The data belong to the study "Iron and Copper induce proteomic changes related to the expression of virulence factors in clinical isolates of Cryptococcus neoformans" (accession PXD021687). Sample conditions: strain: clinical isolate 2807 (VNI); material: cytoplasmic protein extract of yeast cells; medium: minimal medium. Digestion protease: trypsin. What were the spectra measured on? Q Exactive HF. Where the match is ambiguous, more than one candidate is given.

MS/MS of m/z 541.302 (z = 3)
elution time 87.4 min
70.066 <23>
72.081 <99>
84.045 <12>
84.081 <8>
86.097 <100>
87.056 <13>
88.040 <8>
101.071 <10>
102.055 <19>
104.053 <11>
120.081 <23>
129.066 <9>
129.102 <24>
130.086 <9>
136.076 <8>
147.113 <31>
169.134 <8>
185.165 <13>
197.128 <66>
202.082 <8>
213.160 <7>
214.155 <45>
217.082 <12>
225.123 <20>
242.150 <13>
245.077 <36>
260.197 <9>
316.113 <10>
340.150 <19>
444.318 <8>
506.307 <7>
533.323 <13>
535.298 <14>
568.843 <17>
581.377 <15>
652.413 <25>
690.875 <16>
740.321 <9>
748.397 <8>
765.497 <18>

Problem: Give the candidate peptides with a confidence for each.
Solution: {"QIDEASNVLAHALLK": "99%"}

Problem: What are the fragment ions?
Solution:
147.113 y1+ +K
260.197 y2+ +L
444.318 y4+ +AL
581.377 y5+ +H
652.413 y6+ +A
765.497 y7+ +L
533.323 y10++ +SNV
568.843 y11++ +A
690.875 y13++ +DE
242.150 b2+ +QI
129.102 y1-H2O+
130.086 y1-NH3+
225.123 b2-NH3+
340.150 b3-NH3+
740.321 b7-H2O+
101.071 a1+
214.155 a2+
535.298 prec-H2O+++
185.165 VL-CO internal
202.082 SN internal
213.160 VL internal
217.082 DE-CO internal
245.077 DE internal
316.113 DEA internal
72.081 immonium V
84.045 immonium E-H2O
84.081 immonium K-NH3
86.097 immonium L/I
87.056 immonium N
88.040 immonium D
102.055 immonium E